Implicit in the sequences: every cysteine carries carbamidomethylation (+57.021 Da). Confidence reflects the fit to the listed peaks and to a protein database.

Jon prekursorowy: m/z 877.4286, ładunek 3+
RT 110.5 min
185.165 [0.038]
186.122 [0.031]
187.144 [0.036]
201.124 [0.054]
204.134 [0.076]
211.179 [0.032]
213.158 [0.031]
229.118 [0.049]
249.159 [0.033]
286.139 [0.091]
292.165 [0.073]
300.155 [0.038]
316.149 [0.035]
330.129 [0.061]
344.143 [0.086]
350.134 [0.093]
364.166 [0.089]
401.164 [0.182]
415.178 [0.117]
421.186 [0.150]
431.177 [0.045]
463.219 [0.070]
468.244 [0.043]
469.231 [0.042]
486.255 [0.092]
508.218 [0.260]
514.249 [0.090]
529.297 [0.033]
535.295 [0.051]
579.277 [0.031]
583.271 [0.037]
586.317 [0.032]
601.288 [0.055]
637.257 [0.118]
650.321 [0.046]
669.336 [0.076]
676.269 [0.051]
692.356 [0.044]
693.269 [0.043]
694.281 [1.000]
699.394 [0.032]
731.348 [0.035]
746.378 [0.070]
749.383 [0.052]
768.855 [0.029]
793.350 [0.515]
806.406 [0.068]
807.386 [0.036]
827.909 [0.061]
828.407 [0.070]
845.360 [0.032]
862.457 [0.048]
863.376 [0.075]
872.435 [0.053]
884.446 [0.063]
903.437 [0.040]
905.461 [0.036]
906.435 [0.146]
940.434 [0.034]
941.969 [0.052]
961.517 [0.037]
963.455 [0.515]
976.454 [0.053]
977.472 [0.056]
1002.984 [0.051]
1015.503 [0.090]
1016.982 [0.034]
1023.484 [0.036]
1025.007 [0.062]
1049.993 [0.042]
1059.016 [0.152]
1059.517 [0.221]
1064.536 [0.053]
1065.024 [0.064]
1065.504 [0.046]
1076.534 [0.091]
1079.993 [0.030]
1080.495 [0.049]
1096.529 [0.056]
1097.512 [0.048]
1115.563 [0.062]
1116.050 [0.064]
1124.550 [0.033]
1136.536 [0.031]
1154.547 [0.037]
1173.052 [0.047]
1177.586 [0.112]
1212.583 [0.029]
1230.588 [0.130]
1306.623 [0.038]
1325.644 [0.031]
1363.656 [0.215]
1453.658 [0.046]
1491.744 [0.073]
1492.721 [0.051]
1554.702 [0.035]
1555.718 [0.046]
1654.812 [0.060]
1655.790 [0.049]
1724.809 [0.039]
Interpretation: AVDDLSFDIYKGETLGLVGESGCGK 0.99
Elemental formula: C114H180N28O41S | Calculated mass: 2629.2581 Da | Precursor error: +2.2 ppm | Intensity explained: 75% | Bond coverage: 22 of 24 | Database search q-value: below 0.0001 | Order not fixed by the main ion series: A1-V2, G24-K25
What each peak is:
internal LV-CO	185.17
y2-H2O	186.12
internal LS	201.12
y2	204.13
internal LV	213.16
internal DL	229.12
b3	286.14
internal YK	292.17
internal DLS	316.15
internal VDD	330.13
internal DDL	344.14
internal SFD	350.13
y3	364.17
b4	401.16
y4	421.19
internal DDLS	431.18
internal DLSF	463.22
a5	486.26
y5	508.22
b5	514.25
b6-H2O	583.27
b6	601.29
y6	637.26
y7-H2O	676.27
y7	694.28
y15(2+)	746.38
b14-H2O(2+)	768.86
y8	793.35
y16(2+)	827.91
y16(2+)+i	828.41
b8-H2O	845.36
b8	863.38
y17(2+)	884.45
y9	906.44
y18(2+)	941.97
y10	963.46
b9	976.45
y19(2+)	1015.50
y20-H2O(2+)	1049.99
y20(2+)	1059.02
y11-NH3	1059.52
y11	1076.53
b21-H2O(2+)	1096.53
y21(2+)	1115.56
y22(2+)	1173.05
y12	1177.59
y23(2+)	1230.59
y13	1306.62
y14	1363.66
b13	1453.66
y15	1491.74
b14	1554.70
b14+i	1555.72
y16	1654.81
b16	1724.81

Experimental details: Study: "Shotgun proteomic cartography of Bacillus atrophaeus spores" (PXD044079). The biological source of the sample is Bacillus atrophaeus ATCC 9372. Sample conditions: strain: ATCC 9372; material: spores; extract: SDS-PAGE single band, trypsin digest. The sample was digested using trypsin. The mass spectrometer used for acquisition was Q Exactive HF.